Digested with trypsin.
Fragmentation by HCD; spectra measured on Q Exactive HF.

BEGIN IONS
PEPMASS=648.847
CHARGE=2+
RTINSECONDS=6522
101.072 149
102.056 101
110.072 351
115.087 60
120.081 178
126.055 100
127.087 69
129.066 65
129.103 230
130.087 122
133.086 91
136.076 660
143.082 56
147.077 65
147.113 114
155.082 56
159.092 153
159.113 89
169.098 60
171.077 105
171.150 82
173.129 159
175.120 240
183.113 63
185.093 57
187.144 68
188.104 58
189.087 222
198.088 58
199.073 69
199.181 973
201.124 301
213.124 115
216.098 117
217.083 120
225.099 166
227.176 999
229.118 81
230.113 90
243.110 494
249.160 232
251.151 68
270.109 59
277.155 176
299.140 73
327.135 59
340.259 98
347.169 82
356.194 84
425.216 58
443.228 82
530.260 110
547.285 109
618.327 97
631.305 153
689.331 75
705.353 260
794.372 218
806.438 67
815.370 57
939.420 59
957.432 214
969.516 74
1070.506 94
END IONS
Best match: LLIYYTSSLHS
Reliability: 0.99
Formula: C61H93N13O18; Monoisotopic mass: 1295.6762 Da; Intensity explained: 62%; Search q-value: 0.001; Specificity: one end was not made by the enzyme; Order not shown by the fragments: H10-S11
Fragment matches: immonium H = 110.072, immonium Y = 136.076, TS-18 internal = 171.077, SL-28 internal = 173.129, SL-18 internal = 183.113, TS internal = 189.087, a2 = 199.181, SL internal = 201.124, y2-18 = 225.099, b2 = 227.176, y2 = 243.110, IY-28 internal = 249.160, LH internal = 251.151, IY internal = 277.155, YY-28 internal = 299.140, YY internal = 327.135, b3 = 340.259, y3 = 356.194, y4-18 = 425.216, y4 = 443.228, y5 = 530.260, y6 = 631.305, y7 = 794.372, y8-18 = 939.420, y8 = 957.432, y9 = 1070.506